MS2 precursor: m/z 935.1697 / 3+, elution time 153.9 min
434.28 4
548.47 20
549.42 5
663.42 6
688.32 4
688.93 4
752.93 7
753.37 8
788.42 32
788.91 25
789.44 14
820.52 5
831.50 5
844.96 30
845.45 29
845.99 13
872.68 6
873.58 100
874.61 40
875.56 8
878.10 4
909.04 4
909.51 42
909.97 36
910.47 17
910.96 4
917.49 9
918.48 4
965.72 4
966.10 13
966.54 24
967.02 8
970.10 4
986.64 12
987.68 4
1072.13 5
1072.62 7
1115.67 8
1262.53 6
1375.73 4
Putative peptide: (itraq8)-EYFGQFGEIEAIELPIDPK(itraq8) (fairly confident)
Modifications: an iTRAQ 8-plex tag on the N-terminus and an iTRAQ 8-plex tag on K19
Elemental formula: C117[13C]14H199N27[15N]2O38
Calculated mass: 2802.4941 Da
Error: -2.4 ppm
Share of listed intensity explained: 58%
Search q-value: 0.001
Fragment annotation: 873.58 -> y5 | 909.51 -> b13²⁺ | 874.61 -> y5 isotope | 788.42 -> b11²⁺ | 844.96 -> b12²⁺ | 548.47 -> y2 | 966.10 -> b14²⁺ | 986.64 -> y6 | 1115.67 -> y7 | 752.93 -> b10²⁺ | 663.42 -> y3 | 1262.53 -> b8 | 549.42 -> y2 isotope | 434.28 -> b1 | 1375.73 -> b9 | 987.68 -> y6 isotope | 688.32 -> b9²⁺

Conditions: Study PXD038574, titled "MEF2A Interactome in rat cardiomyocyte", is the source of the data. The origin of the sample is Rattus norvegicus. Recorded for this sample: strain: Sprague Dawley; material: primary neonatal cardiomyocytes; treatment: anti-Flag immunoprecipitation; medium: DMEM/F12 with 10% fetal bovine serum; mixed conditions: 3 Flag-MEF2A transfected and 3 non-transfected control IPs. Cleavage enzyme: trypsin. Mass spectrometer: Orbitrap Fusion. Fragmentation method: CID. Fragment m/z values are accurate only to about 0.5.